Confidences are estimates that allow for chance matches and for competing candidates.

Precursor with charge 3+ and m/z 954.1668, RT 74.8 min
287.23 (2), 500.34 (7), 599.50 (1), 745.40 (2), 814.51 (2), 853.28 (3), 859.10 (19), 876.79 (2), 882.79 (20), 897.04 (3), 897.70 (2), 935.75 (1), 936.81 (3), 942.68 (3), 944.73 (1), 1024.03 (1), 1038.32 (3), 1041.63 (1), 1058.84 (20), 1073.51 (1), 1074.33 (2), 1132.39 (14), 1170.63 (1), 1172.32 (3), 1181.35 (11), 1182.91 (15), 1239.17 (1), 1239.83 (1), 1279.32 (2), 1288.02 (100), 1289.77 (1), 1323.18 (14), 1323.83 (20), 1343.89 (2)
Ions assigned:
500.34,y4
814.51,y7 +TNV
942.68,y8 +Q
1041.63,y9 +V
897.04,y16^2
1058.84,y19^2 +PLL
1132.39,y20^2 +F
1182.91,y21^2 +T
1288.02,y23^2 +PI
859.10,y23^3
1323.18,y24^2 +A
882.79,y24^3
287.23,b3 +SQA
1181.35,b22^2
1172.32,b22-H2O^2
Match: SQAPITFPLLGGEHEIEVQTNVPLDR [confident]
Monoisotopic mass: 2859.4767 Da
Precursor mass error: +0.7 ppm
Share of listed intensity explained: 82%
Cleavages seen: 10 of 25
Measured neutral mass: 2859.479 Da
Order not fixed by the main ion series: S1-Q2, P4-I5, P8-L10, G11-E17, T20-V22, P23-R26

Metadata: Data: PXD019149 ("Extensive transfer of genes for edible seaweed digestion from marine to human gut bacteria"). Source organism: Bacteroides thetaiotaomicron. Bacteroides thetaiotaomicron strain 3731 was grown on seaweed-derived carrageenan or galactose as the sole carbon source, in triplicate. Soluble, secreted and membrane proteomes were enriched and analysed by LC-MS/MS to find proteins used in seaweed polysaccharide degradation. Experimental condition: strain: 3731. Cleaved with trypsin. Instrument: LTQ Orbitrap Classic (fragmentation by CID). Fragments were measured at unit resolution, so match them within 0.5 m/z.